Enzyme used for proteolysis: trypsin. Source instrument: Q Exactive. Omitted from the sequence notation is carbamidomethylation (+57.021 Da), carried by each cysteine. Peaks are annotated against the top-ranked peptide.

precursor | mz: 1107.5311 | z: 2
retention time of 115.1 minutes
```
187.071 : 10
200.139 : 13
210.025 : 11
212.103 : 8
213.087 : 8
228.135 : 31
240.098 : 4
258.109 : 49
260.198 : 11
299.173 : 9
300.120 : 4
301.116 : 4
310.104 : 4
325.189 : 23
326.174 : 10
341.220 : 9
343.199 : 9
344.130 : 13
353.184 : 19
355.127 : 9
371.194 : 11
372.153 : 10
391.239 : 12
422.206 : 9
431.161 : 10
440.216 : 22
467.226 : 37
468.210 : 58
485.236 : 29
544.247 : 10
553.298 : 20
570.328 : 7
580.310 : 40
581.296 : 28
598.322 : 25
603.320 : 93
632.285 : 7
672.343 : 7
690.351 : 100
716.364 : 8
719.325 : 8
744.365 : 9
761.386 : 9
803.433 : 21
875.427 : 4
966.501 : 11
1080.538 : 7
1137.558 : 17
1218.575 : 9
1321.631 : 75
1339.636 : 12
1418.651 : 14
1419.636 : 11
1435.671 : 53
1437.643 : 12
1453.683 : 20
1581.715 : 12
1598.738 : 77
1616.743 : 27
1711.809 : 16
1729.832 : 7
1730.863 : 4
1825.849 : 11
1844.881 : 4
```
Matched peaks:
ion	m/z
y2 +IK	260.198
y3 +M	391.239
y5 +PD	603.320
y6 +S	690.351
y7 +I	803.433
y8 +Y	966.501
y9 +N	1080.538
y10 +G	1137.558
y11 +W(ox)	1339.636
y12 +N	1453.683
y13 +Y	1616.743
y14 +I	1729.832
b2 +EG	187.071
b3 +A	258.109
b4 +L	371.194
b5 +N	485.236
b6 +I	598.322
b7 +Y	761.386
b8 +N	875.427
y6-H2O	672.343
y11-H2O	1321.631
y12-H2O	1435.671
y13-H2O	1598.738
y14-H2O	1711.809
y15-H2O	1825.849
b3-H2O	240.098
b4-H2O	353.184
b5-H2O	467.226
b5-NH3	468.210
b6-H2O	580.310
b6-NH3	581.296
b7-NH3	744.365
a4	343.199
a6	570.328
int. LN-CO	200.139
int. PD	213.087
int. LN	228.135
int. ALN	299.173
int. SPD	300.120
int. LNI	341.220
int. PDM	344.130
int. SPDM	431.161
Best hit: EGALNIYNW(ox)GNYISPDMIK
Probability: 98%
Theoretical neutral mass: 2213.0463 Da
Mass error: +0.6 ppm
Specificity: one end was not made by the enzyme
Residues the ladder does not order: E1-G2, P15-D16, I18-K19